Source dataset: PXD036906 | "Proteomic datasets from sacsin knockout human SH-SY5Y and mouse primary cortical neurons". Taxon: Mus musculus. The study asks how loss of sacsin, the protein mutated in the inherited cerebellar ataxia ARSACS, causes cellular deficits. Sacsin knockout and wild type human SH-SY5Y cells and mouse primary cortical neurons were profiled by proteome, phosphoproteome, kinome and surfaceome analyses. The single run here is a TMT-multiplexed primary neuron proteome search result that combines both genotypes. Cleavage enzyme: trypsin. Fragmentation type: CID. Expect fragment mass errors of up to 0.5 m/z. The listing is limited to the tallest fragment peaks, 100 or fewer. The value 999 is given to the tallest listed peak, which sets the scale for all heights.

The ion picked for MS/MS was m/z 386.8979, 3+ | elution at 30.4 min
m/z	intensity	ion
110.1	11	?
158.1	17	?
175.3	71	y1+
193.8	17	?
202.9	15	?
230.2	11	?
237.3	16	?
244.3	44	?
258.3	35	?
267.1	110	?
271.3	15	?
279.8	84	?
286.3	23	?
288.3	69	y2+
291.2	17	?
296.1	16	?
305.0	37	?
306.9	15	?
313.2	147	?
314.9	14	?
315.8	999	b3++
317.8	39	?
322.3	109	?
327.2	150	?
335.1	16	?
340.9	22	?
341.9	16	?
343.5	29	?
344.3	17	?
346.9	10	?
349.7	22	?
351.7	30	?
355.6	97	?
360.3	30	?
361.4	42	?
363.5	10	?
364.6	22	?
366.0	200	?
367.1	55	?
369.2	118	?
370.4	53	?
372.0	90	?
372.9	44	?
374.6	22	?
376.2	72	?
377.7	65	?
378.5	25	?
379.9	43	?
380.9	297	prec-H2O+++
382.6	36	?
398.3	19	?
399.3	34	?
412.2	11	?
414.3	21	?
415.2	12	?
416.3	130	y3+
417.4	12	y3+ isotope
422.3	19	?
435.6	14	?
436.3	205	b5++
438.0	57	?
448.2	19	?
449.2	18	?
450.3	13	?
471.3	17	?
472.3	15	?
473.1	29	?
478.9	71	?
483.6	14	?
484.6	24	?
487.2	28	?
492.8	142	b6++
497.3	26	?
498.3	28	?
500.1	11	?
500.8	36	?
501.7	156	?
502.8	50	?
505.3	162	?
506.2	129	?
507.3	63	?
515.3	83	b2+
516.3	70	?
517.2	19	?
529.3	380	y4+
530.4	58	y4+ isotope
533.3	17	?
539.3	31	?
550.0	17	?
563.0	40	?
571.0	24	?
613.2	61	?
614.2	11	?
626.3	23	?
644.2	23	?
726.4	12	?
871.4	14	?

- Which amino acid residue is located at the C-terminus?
  Arginine (R).

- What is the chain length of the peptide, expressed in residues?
  7 residues.

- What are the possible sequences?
  1) [TMT6plex]-REDIQIR - 99%

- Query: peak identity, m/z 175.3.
  Ion: y1+. m/z: 175.3. Corresponds to the last residue (R), charge 1+.

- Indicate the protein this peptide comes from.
  C2 domain-containing protein 2 (C2cd2, E9Q3C1), residues 169 to 175.